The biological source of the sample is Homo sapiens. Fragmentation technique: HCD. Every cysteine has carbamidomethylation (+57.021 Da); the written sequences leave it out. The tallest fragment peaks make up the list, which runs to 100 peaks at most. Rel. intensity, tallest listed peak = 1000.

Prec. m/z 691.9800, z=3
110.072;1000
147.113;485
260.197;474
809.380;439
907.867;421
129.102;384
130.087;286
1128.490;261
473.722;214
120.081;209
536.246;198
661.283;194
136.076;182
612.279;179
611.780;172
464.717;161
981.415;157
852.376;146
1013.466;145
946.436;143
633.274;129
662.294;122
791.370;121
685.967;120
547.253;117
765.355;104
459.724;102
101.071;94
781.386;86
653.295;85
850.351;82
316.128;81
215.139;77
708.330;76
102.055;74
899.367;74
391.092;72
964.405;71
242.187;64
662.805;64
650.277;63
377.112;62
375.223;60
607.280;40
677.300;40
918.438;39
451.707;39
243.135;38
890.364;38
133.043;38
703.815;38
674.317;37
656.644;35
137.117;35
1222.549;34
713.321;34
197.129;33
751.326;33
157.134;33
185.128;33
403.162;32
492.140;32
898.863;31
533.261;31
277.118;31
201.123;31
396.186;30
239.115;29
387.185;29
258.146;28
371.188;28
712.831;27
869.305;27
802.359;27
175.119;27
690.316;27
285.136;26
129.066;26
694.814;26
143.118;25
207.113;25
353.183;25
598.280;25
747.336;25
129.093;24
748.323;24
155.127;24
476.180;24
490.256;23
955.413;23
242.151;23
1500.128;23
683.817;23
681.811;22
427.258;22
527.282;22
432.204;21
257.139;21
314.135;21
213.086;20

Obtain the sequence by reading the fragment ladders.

The 3+ precursor ion, m/z 691.9800, has neutral mass 2072.918 Da.

y ions read from the C-terminal end; the starting point is water plus a proton (19.018):
y1 147.113: +128.095 = K
y2 260.197: +113.084 = L/I
y3 375.223: +115.026 = D
y4 490.256: +115.033 = D
y5 650.277: +160.021 = C(+57.02)
y6 751.326: +101.049 = T
y7 852.376: +101.050 = T
y8 981.415: +129.039 = E
y9 1128.490: +147.075 = F
From the final y ion to the full peptide (MH+): 945.44 = a gap, left open

b fragments, read from the N-terminus, starting with one proton (1.007):
b 536.246: +535.239 = a gap, left open
b 607.280: +71.034 = A
b 708.330: +101.050 = T
b 809.380: +101.050 = T
b 946.436: +137.056 = H
b 1222.549: +276.113 = a gap that fits E + F (order open)

Putting the steps together: <535.239>ATTHFETTCDDLK. This is not a full sequence. Leu and Ile weigh the same, so both are written L.

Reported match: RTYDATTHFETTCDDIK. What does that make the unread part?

The gap of 535.239 is RTYD, calculated 535.239.
Calculated mass 2072.911 Da; observed 2072.918 Da.

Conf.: 0.99
Matched peaks: 102.055 imm(E), 110.072 imm(H), 120.081 imm(F), 129.102 y1-H2O+, 130.087 y1-NH3+, 133.043 imm(C(cam)), 136.076 imm(Y), 147.113 y1+, 239.115 int TH, 242.187 y2-H2O+, 257.139 int HF-CO, 260.197 y2+, 277.118 int FE, 285.136 int HF, 375.223 y3+, 377.112 int TCD, 391.092 int CDD, 396.186 b7-H2O++, 464.717 b8-H2O++, 473.722 b8++, 490.256 y4+, 492.140 int TCDD, 536.246 b4+, 547.253 b9++, 607.280 b5+, 611.780 b10++, 612.279 b10++ isotope, 633.274 y10++, 650.277 y5+, 653.295 b11-H2O++, 662.294 b11++, 685.967 precursor-H2O+++, 690.316 b6-H2O+, 703.815 b12-H2O++, 708.330 b6+, 712.831 b12++, 751.326 y6+, 781.386 a7+, 791.370 b7-H2O+, 809.380 b7+, 850.351 b14++, 852.376 y7+, 898.863 b15-H2O++, 899.367 b15-NH3++, 907.867 b15++, 918.438 a8+, 946.436 b8+, 955.413 b16-H2O++, 964.405 b16++, 981.415 y8+, 1128.490 y9+, 1222.549 b10+